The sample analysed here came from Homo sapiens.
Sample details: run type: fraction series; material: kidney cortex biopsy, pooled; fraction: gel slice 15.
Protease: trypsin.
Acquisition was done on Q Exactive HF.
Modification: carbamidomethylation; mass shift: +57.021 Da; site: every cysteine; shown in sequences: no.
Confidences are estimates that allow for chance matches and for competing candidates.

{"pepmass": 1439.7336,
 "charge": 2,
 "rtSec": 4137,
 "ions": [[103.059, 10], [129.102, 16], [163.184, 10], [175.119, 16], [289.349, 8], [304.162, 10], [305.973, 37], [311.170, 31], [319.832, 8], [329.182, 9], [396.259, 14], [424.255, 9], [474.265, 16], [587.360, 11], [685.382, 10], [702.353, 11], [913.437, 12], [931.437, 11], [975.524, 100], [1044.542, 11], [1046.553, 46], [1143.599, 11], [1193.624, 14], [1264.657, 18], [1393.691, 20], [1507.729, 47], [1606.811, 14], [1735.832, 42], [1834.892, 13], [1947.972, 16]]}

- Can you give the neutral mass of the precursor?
  Multiplying (m/z − 1.00728) by 2 gives a neutral mass of 2877.453 Da.

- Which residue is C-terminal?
  Residue: arginine (R).

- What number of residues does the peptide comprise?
  The peptide has 26 residues.

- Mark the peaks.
  175.119 -> y1 | 304.162 -> y2 | 474.265 -> y4 | 587.360 -> y5 | 975.524 -> y8 | 1046.553 -> y9 | 1193.624 -> y10 | 1264.657 -> y11 | 1393.691 -> y12 | 1507.729 -> y13 | 1606.811 -> y14 | 1735.832 -> y15 | 1834.892 -> y16 | 1947.972 -> y17 | 329.182 -> b4 | 685.382 -> b7 | 931.437 -> b9 | 1044.542 -> b10 | 1143.599 -> b11 | 311.170 -> b4-H2O | 424.255 -> b5-H2O | 913.437 -> b9-H2O

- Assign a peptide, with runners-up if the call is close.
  {"AGLSLKDMDLVEVNEAFAPQYLAVER": 0.99}

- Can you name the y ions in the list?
  y1, y2, y4, y5, y8, y9, y10, y11, y12, y13, y14, y15, y16 and y17.

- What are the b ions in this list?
  b4, b7, b9, b10 and b11.